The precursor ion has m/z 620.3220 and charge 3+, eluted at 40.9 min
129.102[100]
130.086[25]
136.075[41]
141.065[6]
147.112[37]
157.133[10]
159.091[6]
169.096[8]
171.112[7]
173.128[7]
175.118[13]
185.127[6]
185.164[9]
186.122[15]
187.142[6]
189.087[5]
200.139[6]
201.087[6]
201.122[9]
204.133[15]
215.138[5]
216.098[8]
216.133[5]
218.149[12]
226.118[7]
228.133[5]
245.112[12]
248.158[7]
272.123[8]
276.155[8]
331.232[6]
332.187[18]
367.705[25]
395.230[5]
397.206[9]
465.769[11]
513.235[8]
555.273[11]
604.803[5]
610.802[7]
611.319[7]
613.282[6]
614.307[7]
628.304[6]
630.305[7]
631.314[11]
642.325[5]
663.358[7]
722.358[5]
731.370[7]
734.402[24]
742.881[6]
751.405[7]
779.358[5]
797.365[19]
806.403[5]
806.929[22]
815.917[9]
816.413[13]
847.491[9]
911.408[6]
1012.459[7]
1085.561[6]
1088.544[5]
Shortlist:
  HARALNAITNPSTN[+0.9840]SYK (confidence 0.85)
  something else (confidence 0.15)
Formula: C79H127N25O27
Precursor error: +5.8 ppm
Share of listed intensity explained: 48%
Backbone bonds with an ion: 8 of 16
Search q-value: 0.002
Interpreted peaks: 129.102 is y_1-H2O | 130.086 is y_1-NH3 | 136.075 is imm. Y | 147.112 is y_1 | 332.187 is b_6++ | 367.705 is b_7++ | 397.206 is y_3 | 465.769 is b_9-H2O++ | 613.282 is y_5 | 614.307 is precursor-H2O+++ | 734.402 is b_7 | 779.358 is y_7-H2O | 797.365 is y_7 | 847.491 is b_8 | 911.408 is y_8 | 1012.459 is y_9

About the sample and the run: Proteins were subjected to digestion with trypsin. The instrument was Q Exactive Plus, and the fragmentation method was HCD.